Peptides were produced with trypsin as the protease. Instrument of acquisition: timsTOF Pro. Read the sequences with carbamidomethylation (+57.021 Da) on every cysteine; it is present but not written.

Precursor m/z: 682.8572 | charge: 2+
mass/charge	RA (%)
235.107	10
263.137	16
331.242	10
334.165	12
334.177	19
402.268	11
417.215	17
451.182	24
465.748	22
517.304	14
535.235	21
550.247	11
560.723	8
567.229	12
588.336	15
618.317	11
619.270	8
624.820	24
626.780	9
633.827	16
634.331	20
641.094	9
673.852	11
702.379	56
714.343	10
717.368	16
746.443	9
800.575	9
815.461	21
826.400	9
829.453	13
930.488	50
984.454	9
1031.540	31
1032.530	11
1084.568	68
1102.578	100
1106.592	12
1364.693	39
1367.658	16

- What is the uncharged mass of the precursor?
  The value is 1363.700 Da, the product of (m/z − 1.00728) and 2.

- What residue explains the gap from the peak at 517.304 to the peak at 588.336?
  Here the gap is 71.032, a match for alanine (A) with its residue mass of 71.037.

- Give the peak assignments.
  y4 402.268
y5 +D 517.304
y6 +A 588.336
y7 +N 702.379
y8 +I 815.461
y9 +D 930.488
y9^2 465.748
y10 +T 1031.540
y11 +A 1102.578
b2 +VY 263.137
b3 +A 334.177
b5 +TD 550.247
y11-H2O 1084.568
y12-NH3^2 624.820
b4-H2O 417.215
parent-H2O^2 673.852
int YA 235.107
int YATD 451.182

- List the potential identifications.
  VYATDINADALAK, 99%

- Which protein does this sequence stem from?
  Oxidoreductase, short chain dehydrogenase/reductase family (BruAb1_0238, Q57FD9), residues 34 to 46.

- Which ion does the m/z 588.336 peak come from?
  The peak at m/z 588.336 is y6: the last 6 residues (ADALAK), charge 1+.